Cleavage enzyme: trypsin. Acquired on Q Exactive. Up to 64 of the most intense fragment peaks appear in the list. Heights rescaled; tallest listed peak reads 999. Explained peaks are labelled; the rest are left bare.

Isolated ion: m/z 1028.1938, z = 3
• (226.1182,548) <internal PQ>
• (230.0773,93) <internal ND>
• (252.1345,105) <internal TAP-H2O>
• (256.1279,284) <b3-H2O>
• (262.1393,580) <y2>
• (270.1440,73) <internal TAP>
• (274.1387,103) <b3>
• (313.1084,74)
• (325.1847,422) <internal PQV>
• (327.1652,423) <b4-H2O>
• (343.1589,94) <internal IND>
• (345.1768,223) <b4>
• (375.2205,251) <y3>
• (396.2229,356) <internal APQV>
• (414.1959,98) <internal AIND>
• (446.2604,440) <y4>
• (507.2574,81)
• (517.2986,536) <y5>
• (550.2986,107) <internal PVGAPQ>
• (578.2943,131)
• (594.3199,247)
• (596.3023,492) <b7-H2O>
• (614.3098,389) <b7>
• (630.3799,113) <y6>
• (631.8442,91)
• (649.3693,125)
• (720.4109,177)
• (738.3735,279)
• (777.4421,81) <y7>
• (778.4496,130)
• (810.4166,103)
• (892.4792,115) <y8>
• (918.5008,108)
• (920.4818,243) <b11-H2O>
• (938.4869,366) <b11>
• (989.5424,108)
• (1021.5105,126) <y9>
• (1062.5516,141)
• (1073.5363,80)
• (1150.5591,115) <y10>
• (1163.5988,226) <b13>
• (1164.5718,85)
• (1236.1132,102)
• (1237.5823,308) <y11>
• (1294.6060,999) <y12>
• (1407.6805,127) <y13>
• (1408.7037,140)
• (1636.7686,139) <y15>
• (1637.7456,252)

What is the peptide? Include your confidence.
TATAPTAPVGAPQVAINDIGSEEDFLAAIDK
Confidence in the match: 0.99

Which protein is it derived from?
Small ribosomal subunit protein bS1 (rpsA, A0A9R0UBF5), residues 5 to 35.

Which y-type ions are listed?
y2, y3, y4, y5, y6, y7, y8, y9, y10, y11, y12, y13 and y15.

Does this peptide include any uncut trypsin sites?
Count: 0.